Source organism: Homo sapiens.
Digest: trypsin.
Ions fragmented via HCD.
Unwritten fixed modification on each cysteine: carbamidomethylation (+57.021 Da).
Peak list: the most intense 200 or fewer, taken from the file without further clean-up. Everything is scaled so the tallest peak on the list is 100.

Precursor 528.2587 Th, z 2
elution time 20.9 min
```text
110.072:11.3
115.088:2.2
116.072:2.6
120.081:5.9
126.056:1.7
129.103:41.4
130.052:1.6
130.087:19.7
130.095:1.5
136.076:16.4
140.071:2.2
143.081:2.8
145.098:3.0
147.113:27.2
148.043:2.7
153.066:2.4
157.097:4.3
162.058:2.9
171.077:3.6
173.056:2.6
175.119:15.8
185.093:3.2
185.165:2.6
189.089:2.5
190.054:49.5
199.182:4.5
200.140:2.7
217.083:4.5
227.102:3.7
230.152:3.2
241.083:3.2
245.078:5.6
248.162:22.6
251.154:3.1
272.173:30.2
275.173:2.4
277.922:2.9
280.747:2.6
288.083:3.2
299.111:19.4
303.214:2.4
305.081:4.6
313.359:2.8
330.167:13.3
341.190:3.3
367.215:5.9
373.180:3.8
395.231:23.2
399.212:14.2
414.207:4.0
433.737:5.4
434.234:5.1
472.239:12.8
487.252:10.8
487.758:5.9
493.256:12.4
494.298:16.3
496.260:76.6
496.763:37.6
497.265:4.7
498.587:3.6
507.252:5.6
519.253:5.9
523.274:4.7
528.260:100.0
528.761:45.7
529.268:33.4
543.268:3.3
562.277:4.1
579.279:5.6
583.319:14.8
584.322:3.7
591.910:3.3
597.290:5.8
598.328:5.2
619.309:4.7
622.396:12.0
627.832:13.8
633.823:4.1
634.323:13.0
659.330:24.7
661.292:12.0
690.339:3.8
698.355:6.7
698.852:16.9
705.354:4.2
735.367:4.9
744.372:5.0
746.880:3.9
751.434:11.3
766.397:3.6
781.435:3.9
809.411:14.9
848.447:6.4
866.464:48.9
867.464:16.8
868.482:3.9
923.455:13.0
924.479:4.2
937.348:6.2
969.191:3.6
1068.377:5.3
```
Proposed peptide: (+42.01)-M(+15.99)DEKVFTK, secure, 99%
Molecular formula: C46H74N10O16S; Calculated mass: 1054.5005 Da; Mass error: +2.2 ppm; Matched intensity: 56%; Protein match: Serine/threonine-protein phosphatase 2A catalytic subunit alpha isoform (PPP2CA, P67775); Protein positions: 1-8; Organism: Homo sapiens; Neutral mass: 1054.503 Da
Fragment ions: 147.11 is y1, 248.16 is y2, 395.23 is y3, 494.30 is y4, 622.40 is y5, 751.43 is y6, 866.46 is y7, 433.74 is y7(2+), 190.05 is b1, 305.08 is b2, 661.29 is b5, 129.10 is y1-H2O, 130.09 is y1-NH3, 230.15 is y2-H2O, 367.22 is y6-H2O(2+), 848.45 is y7-H2O, 241.08 is b2-CH4SO, 597.29 is b5-CH4SO, 162.06 is a1, 496.26 is prec-CH4SO(2+), 519.25 is prec-H2O(2+), 528.26 is prec(2+), 472.24 is internal DEKV, 120.08 is imm. F, 496.76 is prec-CH4SO(2+) iso1, 497.27 is prec-CH4SO(2+) iso2, 528.76 is prec(2+) iso1, 867.46 is y7 iso1